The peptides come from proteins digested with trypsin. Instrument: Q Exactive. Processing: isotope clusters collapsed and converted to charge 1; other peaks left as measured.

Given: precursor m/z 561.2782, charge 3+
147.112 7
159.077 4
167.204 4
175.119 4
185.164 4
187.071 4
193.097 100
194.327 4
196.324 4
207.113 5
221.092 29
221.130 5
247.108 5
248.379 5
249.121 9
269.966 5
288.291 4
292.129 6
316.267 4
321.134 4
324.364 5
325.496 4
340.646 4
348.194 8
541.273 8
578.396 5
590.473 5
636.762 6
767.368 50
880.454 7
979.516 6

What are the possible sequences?
GYAYTFVLPEHQEK
ID confidence: secure, 99%

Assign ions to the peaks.
147.112 is y1, 541.273 is y4, 767.368 is y6, 880.454 is y7, 979.516 is y8, 221.092 is b2, 292.129 is b3, 193.097 is a2, 221.130 is TF-CO internal, 249.121 is TF internal, 348.194 is TFV internal

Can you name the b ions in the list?
b2 and b3.

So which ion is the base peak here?
m/z 193.097 is identified as a2, representing the first 2 residues (GY), charge 1+, minus CO.

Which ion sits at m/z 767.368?
The peak at m/z 767.368 belongs to y6, i.e. the last 6 residues (PEHQEK), charge 1+.